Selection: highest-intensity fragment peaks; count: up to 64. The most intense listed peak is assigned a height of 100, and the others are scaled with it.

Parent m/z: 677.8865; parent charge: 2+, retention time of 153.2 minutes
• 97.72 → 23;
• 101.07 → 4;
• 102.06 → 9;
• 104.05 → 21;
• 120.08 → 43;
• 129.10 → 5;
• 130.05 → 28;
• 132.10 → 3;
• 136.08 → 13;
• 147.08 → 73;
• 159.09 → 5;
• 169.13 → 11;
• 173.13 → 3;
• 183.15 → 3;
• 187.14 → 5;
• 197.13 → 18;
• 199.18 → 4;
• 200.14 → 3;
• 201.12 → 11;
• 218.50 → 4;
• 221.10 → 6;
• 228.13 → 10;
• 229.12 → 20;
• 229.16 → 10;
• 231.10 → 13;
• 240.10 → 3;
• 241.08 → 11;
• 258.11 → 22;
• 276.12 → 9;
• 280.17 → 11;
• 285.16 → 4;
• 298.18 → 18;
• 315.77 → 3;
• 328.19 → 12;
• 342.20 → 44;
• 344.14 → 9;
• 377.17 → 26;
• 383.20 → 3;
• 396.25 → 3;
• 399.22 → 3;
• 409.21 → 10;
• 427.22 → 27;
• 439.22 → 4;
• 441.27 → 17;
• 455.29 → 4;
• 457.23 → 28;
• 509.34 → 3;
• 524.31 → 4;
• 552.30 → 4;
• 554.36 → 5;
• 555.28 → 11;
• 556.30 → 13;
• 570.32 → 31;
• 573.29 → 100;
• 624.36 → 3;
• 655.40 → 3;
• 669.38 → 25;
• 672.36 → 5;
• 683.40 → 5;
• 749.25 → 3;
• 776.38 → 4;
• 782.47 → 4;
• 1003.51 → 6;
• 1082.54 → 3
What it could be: {"IDLLDLVPVTEQ": "90%"}
Molecular formula: C61H103N13O21
Calculated monoisotopic mass: 1353.7391 Da
Mass error: +14.2 ppm
Explained intensity: 67%
Bond coverage: 9 of 11
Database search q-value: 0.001
From protein: K Homology domain-containing protein (NEMVEDRAFT_v1g211503, A7SFJ6)
Position in protein: 855-866
Species: Nematostella vectensis
Precursor neutral mass: 1353.758 Da
Cleavage: one end was not made by the enzyme
Ions assigned: 101.07 -> imm Q, 102.06 -> imm E, 130.05 -> y1-NH3+, 147.08 -> y1+, 169.13 -> int VP-CO, 197.13 -> int VP, 201.12 -> a2+, 229.12 -> b2+, 231.10 -> int TE, 258.11 -> y2-H2O+, 276.12 -> y2+, 280.17 -> int PVT-H2O, 298.18 -> int PVT, 328.19 -> int DLV, 342.20 -> b3+, 377.17 -> y3+, 427.22 -> int PVTE, 441.27 -> int LDLV, 455.29 -> b4+, 457.23 -> int DLLD, 552.30 -> b5-H2O+, 555.28 -> y5-H2O+, 570.32 -> b5+, 573.29 -> y5+, 672.36 -> y6+, 683.40 -> b6+, 782.47 -> b7+

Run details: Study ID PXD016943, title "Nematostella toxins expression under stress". The material is from Nematostella vectensis. Sample details: material: whole polyps (3 females pooled); strain: North Carolina population; treatment: control (20 °C, normal conditions). Protease: trypsin. Fragmentation by HCD; spectra measured on Q Exactive.